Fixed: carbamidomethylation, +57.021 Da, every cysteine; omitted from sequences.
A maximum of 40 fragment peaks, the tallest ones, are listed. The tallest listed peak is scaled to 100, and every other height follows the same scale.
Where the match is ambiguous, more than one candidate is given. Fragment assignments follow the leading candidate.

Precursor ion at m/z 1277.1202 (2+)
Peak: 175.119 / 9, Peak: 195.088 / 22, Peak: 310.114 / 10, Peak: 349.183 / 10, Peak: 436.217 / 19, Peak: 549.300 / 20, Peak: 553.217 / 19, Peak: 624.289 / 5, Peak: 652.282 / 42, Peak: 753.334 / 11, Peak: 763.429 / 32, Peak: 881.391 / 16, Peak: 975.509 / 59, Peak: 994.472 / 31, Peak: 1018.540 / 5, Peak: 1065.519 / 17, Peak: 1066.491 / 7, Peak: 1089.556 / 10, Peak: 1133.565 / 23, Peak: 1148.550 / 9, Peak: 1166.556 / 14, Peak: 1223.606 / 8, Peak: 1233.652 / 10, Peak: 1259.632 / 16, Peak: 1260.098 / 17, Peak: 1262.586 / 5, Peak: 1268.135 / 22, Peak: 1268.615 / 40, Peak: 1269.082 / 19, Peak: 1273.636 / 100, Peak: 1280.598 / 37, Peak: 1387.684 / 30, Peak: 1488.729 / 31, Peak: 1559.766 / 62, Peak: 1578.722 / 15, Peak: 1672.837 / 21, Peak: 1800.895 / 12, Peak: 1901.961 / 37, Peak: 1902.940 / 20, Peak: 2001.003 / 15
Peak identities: y1 +R at 175.119, y3 +SS at 349.183, y4 +S at 436.217, y5 +L at 549.300, y7 +TI at 763.429, y9 +PD at 975.509, y10 +N at 1089.556, y12 +PS at 1273.636, y13 +N at 1387.684, y14 +T at 1488.729, y15 +A at 1559.766, y16 +I at 1672.837, y17 +Q at 1800.895, y18 +T at 1901.961, y19 +V at 2001.003, b2 +GH at 195.088, b3 +N[Deamidated] at 310.114, b5 +GW at 553.217, b6 +V at 652.282, b7 +T at 753.334, b8 +Q at 881.391, b9 +I at 994.472, b10 +A at 1065.519, b11 +T at 1166.556, b12 +N at 1280.598, b15 +PSN at 1578.722, b11-H2O at 1148.550, b12-H2O at 1262.586, a6 at 624.289, prec-NH3^2 at 1268.615
Potential peptides:
1. GHN[Deamidated]GWVTQIATNPSNPDTILSSSR: 0.99
Modified residues: deamidation on N3 | Chemical formula: C108H169N33O39 | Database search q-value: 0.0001 | Precursor neutral mass: 2552.226 Da | Residues the ladder does not order: G1-H2, G4-W5, P13-S14, P16-D17, T18-I19

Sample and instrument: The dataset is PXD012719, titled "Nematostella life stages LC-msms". The material is from Nematostella vectensis. Proteolytic enzyme: trypsin. MS instrument: Q Exactive | fragmentation: HCD.